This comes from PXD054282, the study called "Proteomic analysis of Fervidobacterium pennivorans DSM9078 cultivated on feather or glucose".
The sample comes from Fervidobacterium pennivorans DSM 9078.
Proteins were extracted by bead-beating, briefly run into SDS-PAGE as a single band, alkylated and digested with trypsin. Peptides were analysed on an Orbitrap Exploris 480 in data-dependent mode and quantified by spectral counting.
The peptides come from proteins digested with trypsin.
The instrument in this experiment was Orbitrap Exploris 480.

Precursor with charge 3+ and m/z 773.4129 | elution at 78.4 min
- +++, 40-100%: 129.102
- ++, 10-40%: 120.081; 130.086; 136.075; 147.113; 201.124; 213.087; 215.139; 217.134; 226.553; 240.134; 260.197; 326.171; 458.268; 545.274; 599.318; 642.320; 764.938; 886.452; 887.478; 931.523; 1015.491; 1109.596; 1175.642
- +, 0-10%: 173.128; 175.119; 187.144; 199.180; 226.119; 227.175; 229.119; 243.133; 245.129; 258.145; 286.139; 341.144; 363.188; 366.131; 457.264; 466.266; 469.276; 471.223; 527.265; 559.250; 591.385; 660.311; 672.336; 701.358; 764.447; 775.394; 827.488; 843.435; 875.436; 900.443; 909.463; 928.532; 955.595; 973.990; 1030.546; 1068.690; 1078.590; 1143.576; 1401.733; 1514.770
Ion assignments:
* 147.113 = y1
* 260.197 = y2
* 187.144 = y3++
* 591.385 = y5
* 931.523 = y8
* 466.266 = y8++
* 1078.590 = y9
* 1175.642 = y10
* 887.478 = y15++
* 545.274 = b5
* 642.320 = b6
* 886.452 = b8
* 1015.491 = b9
* 1143.576 = b10
* 129.102 = y1-H2O
* 130.086 = y1-NH3
* 457.264 = y8-H2O++
* 527.265 = b5-H2O
* 286.139 = internal GVE
* 341.144 = internal PQD
* 471.223 = internal PPFE
* 559.250 = internal PQDAF
* 599.318 = internal PPFEK
* 672.336 = internal PQDAFL
* 120.081 = imm. F
First choice: KGVEMPPFEKPFPQDAFLIK [0.99]
Mods: none
Molecular formula: C111H168N24O28S
Backbone bonds with an ion: 11 of 19
From protein: SagB-type dehydrogenase domain protein (Ferpe_1310, H9UCZ4)
Protein's organism: Fervidobacterium pennivorans
Measured neutral mass: 2317.217 Da
Order taken from the database: K1-M5, P7-F8, P13-D15, A16-F17